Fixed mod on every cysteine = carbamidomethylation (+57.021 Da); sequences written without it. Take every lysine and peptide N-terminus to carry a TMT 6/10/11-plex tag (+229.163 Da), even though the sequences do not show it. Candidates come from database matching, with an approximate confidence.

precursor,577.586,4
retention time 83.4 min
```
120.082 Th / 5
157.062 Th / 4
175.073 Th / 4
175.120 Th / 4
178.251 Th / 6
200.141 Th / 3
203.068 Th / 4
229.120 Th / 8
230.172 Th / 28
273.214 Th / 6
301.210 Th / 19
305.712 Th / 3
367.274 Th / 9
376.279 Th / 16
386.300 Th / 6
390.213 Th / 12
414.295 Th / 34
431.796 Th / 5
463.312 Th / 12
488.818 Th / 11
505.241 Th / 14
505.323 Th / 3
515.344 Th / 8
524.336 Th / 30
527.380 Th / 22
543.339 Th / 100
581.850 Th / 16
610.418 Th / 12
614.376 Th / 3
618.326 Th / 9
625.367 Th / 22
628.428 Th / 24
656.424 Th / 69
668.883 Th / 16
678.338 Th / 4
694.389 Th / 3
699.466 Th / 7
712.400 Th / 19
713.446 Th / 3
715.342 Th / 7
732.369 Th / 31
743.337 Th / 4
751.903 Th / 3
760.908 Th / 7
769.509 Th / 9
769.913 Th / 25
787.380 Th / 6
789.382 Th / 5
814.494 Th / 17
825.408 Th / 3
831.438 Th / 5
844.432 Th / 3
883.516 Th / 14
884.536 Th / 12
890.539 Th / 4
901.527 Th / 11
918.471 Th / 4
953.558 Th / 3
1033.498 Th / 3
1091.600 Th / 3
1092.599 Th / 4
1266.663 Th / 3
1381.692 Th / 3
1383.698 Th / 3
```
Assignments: 376.279 -> y1 +K, 367.274 -> y2^2+ +K, 431.796 -> y3^2+ +E, 488.818 -> y4^2+ +N, 524.336 -> y5^2+ +A, 581.850 -> y6^2+ +D, 625.367 -> y7^2+ +S, 668.883 -> y8^2+ +S, 712.400 -> y9^2+ +S, 769.913 -> y10^2+ +D, 301.210 -> b1 +A, 414.295 -> b2 +I, 543.339 -> b3 +E, 656.424 -> b4 +I, 769.509 -> b5 +L, 884.536 -> b6 +D, 760.908 -> y10-H2O^2+, 953.558 -> b7-H2O, 273.214 -> a1, 386.300 -> a2, 515.344 -> a3, 157.062 -> SS-H2O internal, 175.073 -> SS internal, 203.068 -> DS internal, 229.120 -> LD internal, 230.172 -> whole tag
Peptide matches:
1. AIEILDSSSDANEKK [almost certain, 99%]
Modifications: only the fixed ones; Elemental formula: C91[13C]12H174N21[15N]3O34; Calculated mass: 2306.2938 Da; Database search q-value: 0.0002; Protein match: LexA repressor (lexA, B8FWD3); Location: 66-80; Organism: Desulfitobacterium hafniense; Neutral mass: 2306.315 Da; Stretches of unproven order: none
Probable co-eluting peptide: AIITADSVNIDNTR, 3+, precursor 577.99. Ions: 175.120 -> y1, 390.213 -> y3, 505.241 -> y4, 527.380 -> b3, 618.326 -> y5, 628.428 -> b4, 699.466 -> b5, 732.369 -> y6, 814.494 -> b6, 831.438 -> y7, 901.527 -> b7, 918.471 -> y8, 1033.498 -> y9

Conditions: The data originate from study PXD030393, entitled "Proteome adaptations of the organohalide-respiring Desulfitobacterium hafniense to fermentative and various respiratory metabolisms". The sample comes from Desulfitobacterium hafniense DCB-2. Conditions of this sample: strain: DCB-2; material: cells; extract: OFF-Gel peptide fraction; fraction: 01. Proteolysis: trypsin. These are HCD spectra acquired on Orbitrap Fusion Lumos.